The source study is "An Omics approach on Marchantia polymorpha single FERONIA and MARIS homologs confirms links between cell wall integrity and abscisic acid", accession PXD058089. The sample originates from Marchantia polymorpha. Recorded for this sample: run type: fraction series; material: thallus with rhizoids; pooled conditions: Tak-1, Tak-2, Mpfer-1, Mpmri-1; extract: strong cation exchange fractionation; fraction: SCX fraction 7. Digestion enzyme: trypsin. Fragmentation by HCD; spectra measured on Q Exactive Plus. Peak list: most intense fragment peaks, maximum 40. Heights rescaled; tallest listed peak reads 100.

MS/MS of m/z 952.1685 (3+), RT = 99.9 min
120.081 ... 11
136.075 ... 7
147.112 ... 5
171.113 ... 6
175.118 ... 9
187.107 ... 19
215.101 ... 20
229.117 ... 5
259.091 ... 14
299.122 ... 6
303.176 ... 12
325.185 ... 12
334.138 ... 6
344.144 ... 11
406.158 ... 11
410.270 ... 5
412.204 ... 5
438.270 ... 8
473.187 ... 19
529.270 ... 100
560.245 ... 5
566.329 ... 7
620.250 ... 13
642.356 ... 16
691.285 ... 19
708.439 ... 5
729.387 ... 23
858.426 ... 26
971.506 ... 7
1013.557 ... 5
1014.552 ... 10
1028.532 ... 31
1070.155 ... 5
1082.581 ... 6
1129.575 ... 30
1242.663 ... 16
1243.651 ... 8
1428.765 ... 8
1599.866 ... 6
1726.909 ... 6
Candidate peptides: {"DVEEFAPLNIQGLSVLTGLESLPEQR": 0.99}
Molecular formula: C126H204N32O43
Calculated mass: 2853.4760 Da
Mass error: +2.7 ppm
Share of listed intensity explained: 86%
Precursor neutral mass: 2853.484 Da
Order not fixed by the main ion series: D1-V2, P7-I10, Q11-L13, S14-V15, P23-E24
Matched peaks:
175.118 y1
303.176 y2
529.270 y4
642.356 y5
729.387 y6
858.426 y7
971.506 y8
1028.532 y9
1129.575 y10
1242.663 y11
1428.765 y13
1726.909 y16
1082.581 y20++
215.101 b2
344.144 b3
473.187 b4
620.250 b5
691.285 b6
187.107 a2
171.113 internal GL
229.117 internal VE
259.091 internal EE
325.185 internal PLN
406.158 internal EEF
438.270 internal PLNI
566.329 internal PLNIQ
120.081 imm(F)